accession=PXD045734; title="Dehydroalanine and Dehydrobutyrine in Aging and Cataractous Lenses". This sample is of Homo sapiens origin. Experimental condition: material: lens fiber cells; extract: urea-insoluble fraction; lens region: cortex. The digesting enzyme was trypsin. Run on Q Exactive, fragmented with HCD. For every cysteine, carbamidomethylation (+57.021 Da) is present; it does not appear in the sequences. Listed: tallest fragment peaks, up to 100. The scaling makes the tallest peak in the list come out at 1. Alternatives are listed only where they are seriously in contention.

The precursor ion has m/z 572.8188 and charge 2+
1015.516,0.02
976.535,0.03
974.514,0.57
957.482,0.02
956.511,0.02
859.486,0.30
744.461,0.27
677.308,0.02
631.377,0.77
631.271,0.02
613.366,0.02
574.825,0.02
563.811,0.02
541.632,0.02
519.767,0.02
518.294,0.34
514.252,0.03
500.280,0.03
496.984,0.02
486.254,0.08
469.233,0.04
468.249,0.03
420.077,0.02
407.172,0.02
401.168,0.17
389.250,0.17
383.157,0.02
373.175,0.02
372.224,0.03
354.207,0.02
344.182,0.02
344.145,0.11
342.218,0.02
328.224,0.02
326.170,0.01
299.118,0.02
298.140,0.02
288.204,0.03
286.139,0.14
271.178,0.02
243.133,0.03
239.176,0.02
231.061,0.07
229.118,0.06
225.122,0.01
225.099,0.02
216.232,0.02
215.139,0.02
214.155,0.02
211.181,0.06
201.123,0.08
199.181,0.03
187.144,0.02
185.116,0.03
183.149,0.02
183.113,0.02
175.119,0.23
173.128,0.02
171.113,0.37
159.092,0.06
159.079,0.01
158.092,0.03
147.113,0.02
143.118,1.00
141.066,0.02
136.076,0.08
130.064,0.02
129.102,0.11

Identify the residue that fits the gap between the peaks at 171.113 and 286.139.
Gap 115.026: aspartate (D), residue mass 115.027.

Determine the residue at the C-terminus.
It is arginine (R).

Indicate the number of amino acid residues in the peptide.
It has 10 residues.

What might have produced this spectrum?
  GLDDILETIR	0.99

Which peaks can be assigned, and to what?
{"143.118": "a2", "158.092": "y1-NH3", "171.113": "b2", "175.119": "y1", "187.144": "int. TI-CO", "201.123": "int. LD-CO", "215.139": "int. TI", "225.122": "int. LE-H2O", "229.118": "int. LD", "231.061": "int. DD", "243.133": "int. LE", "271.178": "y2-NH3", "286.139": "b3", "288.204": "y2", "326.170": "int. LET-H2O", "344.145": "int. LDD", "344.182": "int. LET", "372.224": "y3-NH3", "373.175": "a4", "383.157": "b4-H2O", "389.250": "y3", "401.168": "b4", "486.254": "a5", "500.280": "y4-H2O", "514.252": "b5", "518.294": "y4", "563.811": "prec-H2O^2+", "613.366": "y5-H2O", "631.377": "y5", "744.461": "y6", "859.486": "y7", "956.511": "y8-H2O", "957.482": "y8-NH3", "974.514": "y8"}

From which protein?
Phakinin (BFSP2, Q13515), residues 267 to 276.